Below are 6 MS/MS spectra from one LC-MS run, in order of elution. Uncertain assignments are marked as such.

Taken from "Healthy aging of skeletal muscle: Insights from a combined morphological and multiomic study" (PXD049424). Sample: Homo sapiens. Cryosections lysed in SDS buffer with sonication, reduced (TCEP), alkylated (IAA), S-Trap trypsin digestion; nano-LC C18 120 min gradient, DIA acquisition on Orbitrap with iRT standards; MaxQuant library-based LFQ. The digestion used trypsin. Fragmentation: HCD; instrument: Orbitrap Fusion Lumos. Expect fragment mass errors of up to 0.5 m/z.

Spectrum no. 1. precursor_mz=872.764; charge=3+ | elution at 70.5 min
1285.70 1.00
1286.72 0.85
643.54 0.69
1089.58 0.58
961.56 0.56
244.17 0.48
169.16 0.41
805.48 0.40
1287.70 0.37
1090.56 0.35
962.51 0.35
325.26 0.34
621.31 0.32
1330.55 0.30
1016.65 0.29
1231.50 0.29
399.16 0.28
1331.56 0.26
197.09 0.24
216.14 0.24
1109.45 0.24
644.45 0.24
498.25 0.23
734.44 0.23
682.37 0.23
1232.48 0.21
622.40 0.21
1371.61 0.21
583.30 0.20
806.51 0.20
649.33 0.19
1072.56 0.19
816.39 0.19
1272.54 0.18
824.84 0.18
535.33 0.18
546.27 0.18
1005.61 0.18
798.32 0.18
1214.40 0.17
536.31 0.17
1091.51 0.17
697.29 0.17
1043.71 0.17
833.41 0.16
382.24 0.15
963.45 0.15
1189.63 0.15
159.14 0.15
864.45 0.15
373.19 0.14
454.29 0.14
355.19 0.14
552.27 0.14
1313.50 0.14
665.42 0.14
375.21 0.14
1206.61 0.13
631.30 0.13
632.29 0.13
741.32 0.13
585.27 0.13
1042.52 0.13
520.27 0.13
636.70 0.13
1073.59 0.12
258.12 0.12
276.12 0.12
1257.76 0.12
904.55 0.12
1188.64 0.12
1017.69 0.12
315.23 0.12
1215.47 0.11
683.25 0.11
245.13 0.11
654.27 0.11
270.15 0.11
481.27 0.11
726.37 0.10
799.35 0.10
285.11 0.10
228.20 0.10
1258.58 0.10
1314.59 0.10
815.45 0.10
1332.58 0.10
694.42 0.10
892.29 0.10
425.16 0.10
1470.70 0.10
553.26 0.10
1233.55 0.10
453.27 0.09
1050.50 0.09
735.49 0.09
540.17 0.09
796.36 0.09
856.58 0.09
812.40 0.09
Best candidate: TNVGYNPSPGDEVPVQ(deam)GVAITFEPK
Confidence: 0.25
Next best: TNVGYNPSPGDEVPVQGVAITFEPK picked at isotope +1 [0.05]; something unlisted [0.70]
The extra dalton could be deamidation or an isotope peak.
Neutral mass: 2615.270 Da
Ion assignments, assuming the first:
- y2, 244.17
- y3, 373.19
- y4, 520.27
- y5, 621.31
- y6, 734.44
- y7, 805.48
- y8, 904.55
- y9, 961.56
- y9^2+, 481.27
- y10, 1090.56
- y11, 1189.63
- y12^2+, 643.54
- b2, 216.14
- b3, 315.23
- b5, 535.33
- b6, 649.33
- b6^2+, 325.26
- b8, 833.41
- b12, 1231.50
- b13, 1330.55
- y10-H2O, 1072.56
- b6-H2O, 631.30
- b8-NH3, 816.39
- b4-NH3 or y3-H2O, 355.19
- y15^2+ or b8-H2O, 815.45
- y6 iso1, 735.49
- y7 iso1, 806.51
- y9 iso1, 962.51
- y10 iso1, 1091.51
- b12 iso1, 1232.48
- b13 iso1, 1331.56

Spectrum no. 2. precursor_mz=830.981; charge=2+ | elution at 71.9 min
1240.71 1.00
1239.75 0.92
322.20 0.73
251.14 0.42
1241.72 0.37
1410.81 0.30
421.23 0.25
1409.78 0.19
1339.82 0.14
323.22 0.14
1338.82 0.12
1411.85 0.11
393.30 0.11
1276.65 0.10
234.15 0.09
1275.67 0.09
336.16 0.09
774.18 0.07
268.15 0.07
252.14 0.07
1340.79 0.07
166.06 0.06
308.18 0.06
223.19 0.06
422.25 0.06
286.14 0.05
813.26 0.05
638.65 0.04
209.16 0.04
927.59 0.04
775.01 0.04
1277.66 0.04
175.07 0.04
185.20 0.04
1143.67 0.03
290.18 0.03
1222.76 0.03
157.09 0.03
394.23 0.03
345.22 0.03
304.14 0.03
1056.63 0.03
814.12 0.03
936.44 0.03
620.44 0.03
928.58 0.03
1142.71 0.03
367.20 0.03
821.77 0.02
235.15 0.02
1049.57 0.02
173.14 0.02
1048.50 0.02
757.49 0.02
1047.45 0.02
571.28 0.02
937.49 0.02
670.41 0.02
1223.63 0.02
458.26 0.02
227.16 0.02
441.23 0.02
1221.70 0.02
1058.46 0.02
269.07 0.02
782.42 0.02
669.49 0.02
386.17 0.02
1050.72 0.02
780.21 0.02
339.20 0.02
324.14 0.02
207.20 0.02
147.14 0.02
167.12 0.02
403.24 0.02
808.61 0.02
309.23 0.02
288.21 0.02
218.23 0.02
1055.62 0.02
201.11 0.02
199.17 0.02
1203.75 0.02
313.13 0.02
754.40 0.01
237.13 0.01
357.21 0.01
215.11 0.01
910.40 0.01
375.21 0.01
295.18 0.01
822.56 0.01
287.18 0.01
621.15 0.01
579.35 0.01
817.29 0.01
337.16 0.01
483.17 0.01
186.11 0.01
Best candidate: LHAVPSQ(deam)GLWLLGLR
Confidence: 0.85
Next best: something unlisted [0.15]
Formula: C78H125N21O19
Bonds covered: 12 of 14
Neutral mass: 1659.947 Da
Ion assignments:
- y1, 175.07
- y2, 288.21
- y3, 345.22
- y4, 458.26
- y5, 571.28
- y6, 757.49
- y8, 927.59
- y9, 1056.63
- y10, 1143.67
- y11, 1240.71
- y12, 1339.82
- y12^2+, 670.41
- y13, 1410.81
- b2, 251.14
- b3, 322.20
- b4, 421.23
- y1-H2O, 157.09
- y11-H2O, 1222.76
- b2-NH3, 234.15
- b3-H2O, 304.14
- a2, 223.19
- a4, 393.30
- b4 iso1, 422.25
- y8 iso1, 928.58
- y11 iso1, 1241.72
- y12 iso1, 1340.79
- y13 iso1, 1411.85

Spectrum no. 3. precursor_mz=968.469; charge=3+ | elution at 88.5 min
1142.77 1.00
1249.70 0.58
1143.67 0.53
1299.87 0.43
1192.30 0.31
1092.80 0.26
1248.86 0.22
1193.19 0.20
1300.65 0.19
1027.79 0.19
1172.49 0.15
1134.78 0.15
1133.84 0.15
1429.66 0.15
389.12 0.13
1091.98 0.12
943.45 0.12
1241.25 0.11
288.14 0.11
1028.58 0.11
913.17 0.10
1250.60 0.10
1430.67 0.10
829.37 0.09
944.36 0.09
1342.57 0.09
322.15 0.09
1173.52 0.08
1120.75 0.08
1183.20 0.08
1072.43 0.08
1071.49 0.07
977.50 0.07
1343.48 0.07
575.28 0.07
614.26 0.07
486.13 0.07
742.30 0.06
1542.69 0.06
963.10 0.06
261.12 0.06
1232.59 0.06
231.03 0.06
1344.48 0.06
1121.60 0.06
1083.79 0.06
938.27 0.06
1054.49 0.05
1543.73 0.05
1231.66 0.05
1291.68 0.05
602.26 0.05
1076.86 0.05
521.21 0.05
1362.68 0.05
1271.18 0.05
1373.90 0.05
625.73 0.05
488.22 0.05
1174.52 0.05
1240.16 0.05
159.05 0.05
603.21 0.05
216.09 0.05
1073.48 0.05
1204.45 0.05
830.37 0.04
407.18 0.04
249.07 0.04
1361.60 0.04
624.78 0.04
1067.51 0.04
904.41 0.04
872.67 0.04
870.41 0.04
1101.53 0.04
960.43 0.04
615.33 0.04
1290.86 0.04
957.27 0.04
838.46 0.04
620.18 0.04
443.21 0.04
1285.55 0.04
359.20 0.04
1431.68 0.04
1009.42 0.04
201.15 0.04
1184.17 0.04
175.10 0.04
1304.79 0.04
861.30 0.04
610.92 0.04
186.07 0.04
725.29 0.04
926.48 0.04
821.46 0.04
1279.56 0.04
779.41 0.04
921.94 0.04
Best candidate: ASFTNVTETQFIISGLTQNSQYEFR and a sodium ion in place of a proton (+21.982 Da), position not fixed by the fragments
Confidence: 0.90
Neutral mass: 2902.385 Da
Ion assignments:
- y1, 175.10
- y2, 322.15
- y4, 614.26
- y5, 742.30
- y6, 829.37
- y7, 943.45
- y8, 1071.49
- y9, 1172.49
- y10, 1285.55
- y11, 1342.57
- y12, 1429.66
- y13, 1542.69
- y18^2+, 1091.98
- y19^2+, 1142.77
- y20^2+, 1192.30
- y21^2+, 1248.86
- y22^2+, 1299.87
- b2, 159.05
- b4, 407.18
- b5, 521.21
- b10, 1101.53
- b12, 1361.60
- y5-NH3, 725.29
- y8-NH3, 1054.49
- b3-H2O, 288.14
- b4-H2O, 389.12
- b6-H2O, 602.26
- y6 iso1, 830.37
- y9 iso1, 1173.52
- y11 iso1, 1343.48
- y12 iso1, 1430.67

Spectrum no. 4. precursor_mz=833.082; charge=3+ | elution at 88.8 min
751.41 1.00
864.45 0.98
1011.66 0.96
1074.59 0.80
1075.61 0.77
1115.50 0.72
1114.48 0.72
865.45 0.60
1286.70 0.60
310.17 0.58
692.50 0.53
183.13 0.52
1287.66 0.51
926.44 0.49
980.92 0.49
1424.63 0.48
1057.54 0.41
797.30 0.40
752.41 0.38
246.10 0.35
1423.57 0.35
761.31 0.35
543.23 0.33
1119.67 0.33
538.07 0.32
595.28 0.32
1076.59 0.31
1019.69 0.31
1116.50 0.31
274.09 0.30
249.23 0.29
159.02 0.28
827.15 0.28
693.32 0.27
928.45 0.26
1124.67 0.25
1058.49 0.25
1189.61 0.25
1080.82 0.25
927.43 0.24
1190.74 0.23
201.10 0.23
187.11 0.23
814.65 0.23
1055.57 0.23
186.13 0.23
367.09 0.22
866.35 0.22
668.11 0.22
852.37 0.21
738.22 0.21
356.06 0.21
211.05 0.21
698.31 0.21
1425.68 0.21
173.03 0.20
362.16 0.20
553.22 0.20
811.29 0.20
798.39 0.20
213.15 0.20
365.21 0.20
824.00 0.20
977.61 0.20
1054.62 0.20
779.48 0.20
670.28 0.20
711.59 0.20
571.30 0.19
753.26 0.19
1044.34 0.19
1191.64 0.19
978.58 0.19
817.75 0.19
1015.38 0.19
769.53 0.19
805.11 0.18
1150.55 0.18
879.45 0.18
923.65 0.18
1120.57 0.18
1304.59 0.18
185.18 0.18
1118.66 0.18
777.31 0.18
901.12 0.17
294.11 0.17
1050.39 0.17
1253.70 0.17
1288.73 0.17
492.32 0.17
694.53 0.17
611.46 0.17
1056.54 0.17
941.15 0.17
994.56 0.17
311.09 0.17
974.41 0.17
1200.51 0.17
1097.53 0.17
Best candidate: SWWTHVEMGPPDPILGVTEAFK
Confidence: 0.99
Formula: C117H169N27O32S
Bonds covered: 16 of 21
Neutral mass: 2496.224 Da
Ion assignments:
- y2, 294.11
- y3, 365.21
- y3^2+, 183.13
- y5, 595.28
- y7, 751.41
- y8, 864.45
- y9, 977.61
- y10, 1074.59
- y10^2+, 538.07
- y11, 1189.61
- y12, 1286.70
- y13^2+, 692.50
- y19^2+, 1019.69
- b2, 274.09
- b5, 698.31
- b6, 797.30
- b7, 926.44
- b8, 1057.54
- b9, 1114.48
- b12, 1423.57
- b13^2+, 761.31
- b4-H2O, 543.23
- a2, 246.10
- a5, 670.28
- p-H2O^3+, 827.15
- imm W, 159.02
- y7 iso1, 752.41
- b6 iso1, 798.39
- y8 iso1, 865.45
- b7 iso1, 927.43
- b8 iso1, 1058.49
- y11 iso1, 1190.74
- y12 iso1, 1287.66

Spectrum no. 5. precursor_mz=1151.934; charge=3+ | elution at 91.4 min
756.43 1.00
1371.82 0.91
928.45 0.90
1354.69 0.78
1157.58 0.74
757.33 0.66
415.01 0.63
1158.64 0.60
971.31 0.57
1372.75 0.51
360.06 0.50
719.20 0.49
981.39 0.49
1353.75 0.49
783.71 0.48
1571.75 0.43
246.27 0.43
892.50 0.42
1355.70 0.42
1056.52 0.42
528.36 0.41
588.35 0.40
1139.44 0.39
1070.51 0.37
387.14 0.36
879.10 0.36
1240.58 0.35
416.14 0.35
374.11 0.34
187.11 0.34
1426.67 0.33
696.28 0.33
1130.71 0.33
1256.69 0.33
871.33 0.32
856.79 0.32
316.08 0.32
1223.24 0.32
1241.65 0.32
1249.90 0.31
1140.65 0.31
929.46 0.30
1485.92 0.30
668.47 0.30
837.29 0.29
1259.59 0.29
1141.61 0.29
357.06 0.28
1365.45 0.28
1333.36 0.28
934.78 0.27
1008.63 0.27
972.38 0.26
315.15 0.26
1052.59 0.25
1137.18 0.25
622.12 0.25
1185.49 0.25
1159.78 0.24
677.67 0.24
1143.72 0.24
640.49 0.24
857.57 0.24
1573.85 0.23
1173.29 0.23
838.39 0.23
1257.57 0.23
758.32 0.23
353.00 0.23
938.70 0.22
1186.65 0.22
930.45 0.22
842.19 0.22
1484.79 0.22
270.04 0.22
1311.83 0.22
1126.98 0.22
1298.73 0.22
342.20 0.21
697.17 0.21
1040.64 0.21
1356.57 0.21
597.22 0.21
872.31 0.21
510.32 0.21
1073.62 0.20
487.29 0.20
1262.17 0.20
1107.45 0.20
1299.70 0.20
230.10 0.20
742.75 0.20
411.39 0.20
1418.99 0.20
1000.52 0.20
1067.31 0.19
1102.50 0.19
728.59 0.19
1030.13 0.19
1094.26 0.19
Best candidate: C(pyrocam)SALLSVKEPATITEEAVSIDVTQGDPATLQVK
Confidence: 0.70
Next best: something unlisted [0.30]
Neutral mass: 3452.780 Da
Ion assignments:
- y2, 246.27
- y3, 374.11
- y4, 487.29
- y5, 588.35
- y7, 756.43
- y9, 928.45
- y10, 1056.52
- y11, 1157.58
- y12, 1256.69
- y13, 1371.82
- y14, 1484.79
- y15, 1571.75
- y19^2+, 1000.52
- y21^2+, 1107.45
- b4, 415.01
- b5, 528.36
- b9, 971.31
- b11, 1139.44
- b12, 1240.58
- b13, 1353.75
- b16^2+, 856.79
- b17^2+, 892.50
- b6-H2O, 597.22
- y8 or y17^2+, 871.33
- y9 iso1, 929.46
- b9 iso1, 972.38
- y11 iso1, 1158.64
- b12 iso1, 1241.65
- y12 iso1, 1257.57
- y13 iso1, 1372.75

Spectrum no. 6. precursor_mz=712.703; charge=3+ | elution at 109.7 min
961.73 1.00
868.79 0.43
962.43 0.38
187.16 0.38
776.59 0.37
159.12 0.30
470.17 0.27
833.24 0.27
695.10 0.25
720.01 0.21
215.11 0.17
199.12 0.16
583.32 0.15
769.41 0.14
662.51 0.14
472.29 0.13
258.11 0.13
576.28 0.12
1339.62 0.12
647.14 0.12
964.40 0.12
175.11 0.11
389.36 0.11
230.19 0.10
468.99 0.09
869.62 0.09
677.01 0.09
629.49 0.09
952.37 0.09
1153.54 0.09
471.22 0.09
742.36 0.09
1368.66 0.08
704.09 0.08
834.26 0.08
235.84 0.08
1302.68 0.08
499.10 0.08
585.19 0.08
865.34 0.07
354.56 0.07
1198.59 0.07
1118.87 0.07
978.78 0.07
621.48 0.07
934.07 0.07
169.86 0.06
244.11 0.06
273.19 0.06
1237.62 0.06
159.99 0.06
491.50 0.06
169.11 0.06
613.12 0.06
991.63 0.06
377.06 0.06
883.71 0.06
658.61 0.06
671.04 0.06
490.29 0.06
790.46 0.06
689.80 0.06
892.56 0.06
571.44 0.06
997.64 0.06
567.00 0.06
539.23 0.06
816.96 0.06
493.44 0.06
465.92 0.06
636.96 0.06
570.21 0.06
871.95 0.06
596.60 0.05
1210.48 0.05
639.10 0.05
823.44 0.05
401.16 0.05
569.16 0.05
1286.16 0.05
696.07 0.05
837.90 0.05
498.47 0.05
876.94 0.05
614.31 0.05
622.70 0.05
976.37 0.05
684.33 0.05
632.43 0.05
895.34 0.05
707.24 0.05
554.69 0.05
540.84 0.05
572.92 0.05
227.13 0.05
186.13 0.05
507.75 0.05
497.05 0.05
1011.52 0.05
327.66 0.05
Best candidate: TLWAILDGTDQMWLPVVR, carrying a sodium ion in place of a proton (+21.982 Da) at an undetermined site
Confidence: 0.90
Neutral mass: 2135.087 Da
Ion assignments:
- y1, 175.11
- y4, 470.17
- y5, 583.32
- y6, 769.41
- y12^2+, 720.01
- y13^2+, 776.59
- y14^2+, 833.24
- y15^2+, 868.79
- y16^2+, 961.73
- b2, 215.11
- b3, 401.16
- b4, 472.29
- b8, 892.56
- b10^2+, 554.69
- b12^2+, 684.33
- y8-NH3, 1011.52
- a2 or y3^2+, 187.16
- imm W, 159.12
- y4 iso1, 471.22